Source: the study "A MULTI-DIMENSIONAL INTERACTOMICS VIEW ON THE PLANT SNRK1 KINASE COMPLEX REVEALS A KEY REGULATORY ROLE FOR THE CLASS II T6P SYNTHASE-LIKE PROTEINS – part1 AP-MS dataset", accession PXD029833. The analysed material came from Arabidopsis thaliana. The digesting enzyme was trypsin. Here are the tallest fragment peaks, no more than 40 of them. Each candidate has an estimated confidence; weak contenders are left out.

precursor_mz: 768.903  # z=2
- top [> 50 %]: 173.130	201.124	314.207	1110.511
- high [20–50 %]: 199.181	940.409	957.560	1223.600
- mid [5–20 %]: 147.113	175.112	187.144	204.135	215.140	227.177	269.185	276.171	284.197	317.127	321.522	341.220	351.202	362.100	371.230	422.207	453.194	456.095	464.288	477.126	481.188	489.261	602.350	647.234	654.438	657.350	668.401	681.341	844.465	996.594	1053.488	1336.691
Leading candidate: TVLLGIDDMDIFKG
Posterior probability: 99%
Modifications: none
Molecular formula: C69H113N15O22S
From protein: Probable alpha,alpha-trehalose-phosphate synthase [UDP-forming] 7 (TPS7, Q9LMI0)
Species: Arabidopsis thaliana
Cleavage: one end was not made by the enzyme
Fragment annotation: a2 (173.13) | internal LL-CO (199.18) | b2 (201.12) | y2 (204.14) | internal LL (227.18) | internal FK (276.17) | internal LLG (284.20) | b3 (314.21) | y3 (351.20) | internal DDM (362.10) | y4 (464.29) | internal DDMD (477.13) | y8 (940.41) | y9 (1053.49) | y10 (1110.51) | y11 (1223.60) | y12 (1336.69)